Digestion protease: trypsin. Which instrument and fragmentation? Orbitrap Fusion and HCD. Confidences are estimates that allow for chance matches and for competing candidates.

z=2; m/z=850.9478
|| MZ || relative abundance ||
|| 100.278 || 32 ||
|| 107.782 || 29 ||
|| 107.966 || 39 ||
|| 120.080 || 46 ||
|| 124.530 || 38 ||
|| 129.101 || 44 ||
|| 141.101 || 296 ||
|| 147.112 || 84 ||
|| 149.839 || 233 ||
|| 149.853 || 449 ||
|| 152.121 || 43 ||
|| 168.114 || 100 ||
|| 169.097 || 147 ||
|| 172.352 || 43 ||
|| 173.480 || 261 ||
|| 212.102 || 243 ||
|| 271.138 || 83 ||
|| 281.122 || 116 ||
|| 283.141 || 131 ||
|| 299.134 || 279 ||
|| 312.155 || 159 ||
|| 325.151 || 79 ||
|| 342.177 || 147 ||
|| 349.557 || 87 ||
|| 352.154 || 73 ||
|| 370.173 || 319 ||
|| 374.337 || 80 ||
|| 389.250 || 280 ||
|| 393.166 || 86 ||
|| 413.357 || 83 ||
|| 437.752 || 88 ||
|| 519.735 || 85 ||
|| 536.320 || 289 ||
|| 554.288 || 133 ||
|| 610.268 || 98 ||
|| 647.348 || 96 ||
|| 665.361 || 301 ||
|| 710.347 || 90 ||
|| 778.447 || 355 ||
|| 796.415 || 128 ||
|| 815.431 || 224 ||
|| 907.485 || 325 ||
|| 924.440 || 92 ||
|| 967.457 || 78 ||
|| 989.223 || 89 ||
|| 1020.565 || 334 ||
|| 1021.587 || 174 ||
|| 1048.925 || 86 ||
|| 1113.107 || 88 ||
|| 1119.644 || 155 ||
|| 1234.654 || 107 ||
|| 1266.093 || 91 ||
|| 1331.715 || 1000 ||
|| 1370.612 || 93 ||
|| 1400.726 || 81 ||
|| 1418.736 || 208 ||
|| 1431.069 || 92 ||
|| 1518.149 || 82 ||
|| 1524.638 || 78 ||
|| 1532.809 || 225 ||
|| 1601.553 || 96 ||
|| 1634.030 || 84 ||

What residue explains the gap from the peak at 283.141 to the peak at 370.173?
Measured gap 87.032 versus residue mass 87.032: a match to serine (S).

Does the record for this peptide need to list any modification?
Yes. To report: a diglycine remnant of ubiquitin on K13.

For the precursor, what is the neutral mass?
M = (m/z − 1.00728) × 2 = 1699.881 Da.

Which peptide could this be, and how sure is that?
APNSPDVLEIEFK[GG]K (99%)

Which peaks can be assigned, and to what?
[(1331.715, "y10"), (778.447, "y5"), (1020.565, "y7"), (907.485, "y6"), (370.173, "b4"), (665.361, "y4"), (141.101, "a2"), (536.320, "y3"), (389.250, "y2"), (299.134, "PNS internal"), (212.102, "PN internal"), (1532.809, "y12"), (815.431, "y13²⁺"), (1418.736, "y11"), (312.155, "PDV internal"), (1119.644, "y8"), (342.177, "a4"), (169.097, "b2"), (283.141, "b3"), (281.122, "PNS-H2O internal"), (1234.654, "y9"), (647.348, "y4-H2O"), (147.112, "y1"), (1400.726, "y11-H2O"), (120.080, "F immonium"), (129.101, "y1-H2O")]

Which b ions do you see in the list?
b2, b3 and b4.

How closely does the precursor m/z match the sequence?
Theory gives m/z 850.9463; the error is then +1.7 ppm.

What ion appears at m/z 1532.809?
The peak at m/z 1532.809 comes from y12, that is, the last 12 residues (NSPDVLEIEFKK), charge 1+.